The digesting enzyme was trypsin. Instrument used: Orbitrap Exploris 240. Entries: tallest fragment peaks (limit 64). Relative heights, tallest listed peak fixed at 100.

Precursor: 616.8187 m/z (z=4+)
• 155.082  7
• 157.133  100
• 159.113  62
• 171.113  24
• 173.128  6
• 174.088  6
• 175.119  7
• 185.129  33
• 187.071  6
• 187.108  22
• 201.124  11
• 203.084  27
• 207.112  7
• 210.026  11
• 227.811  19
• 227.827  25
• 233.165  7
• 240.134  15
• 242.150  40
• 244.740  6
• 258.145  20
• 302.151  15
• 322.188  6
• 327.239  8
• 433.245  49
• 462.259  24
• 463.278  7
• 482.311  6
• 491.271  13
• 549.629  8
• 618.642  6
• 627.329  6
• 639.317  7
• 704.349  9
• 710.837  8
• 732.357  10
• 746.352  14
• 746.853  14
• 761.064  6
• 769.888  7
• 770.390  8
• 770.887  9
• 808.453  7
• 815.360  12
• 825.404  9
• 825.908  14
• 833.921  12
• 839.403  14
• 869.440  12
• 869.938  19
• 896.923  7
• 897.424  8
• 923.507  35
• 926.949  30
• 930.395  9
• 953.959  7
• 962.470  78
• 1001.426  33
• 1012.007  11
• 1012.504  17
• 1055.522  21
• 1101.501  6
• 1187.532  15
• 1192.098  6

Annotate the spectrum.
155.082 -> int(PG), 157.133 -> a2, 159.113 -> int(SV-CO), 171.113 -> int(LG), 173.128 -> int(LS-CO), 185.129 -> b2, 187.071 -> int(AD), 187.108 -> int(SV), 201.124 -> int(LS), 240.134 -> int(GLS-H2O), 242.150 -> b3, 258.145 -> int(GLS), 302.151 -> int(PGF), 433.245 -> y4, 462.259 -> y9^2, 491.271 -> int(PAKGH), 627.329 -> y6, 769.888 -> y15^2, 770.390 -> y15^2 isotope, 770.887 -> y15^2 2nd isotope, 825.404 -> y16-NH3^2, 825.908 -> y16-NH3^2 isotope, 833.921 -> y16^2, 869.440 -> y17^2, 869.938 -> y17^2 isotope, 923.507 -> y9, 926.949 -> y18^2, 953.959 -> y19-NH3^2, 962.470 -> y19^2, 1012.007 -> y20^2, 1012.504 -> y20^2 isotope, 1055.522 -> y21^2

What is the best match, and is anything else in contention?
ALGLSVADAQAARDSDPAKGHPGFL
Confidence: high
Alternatives: none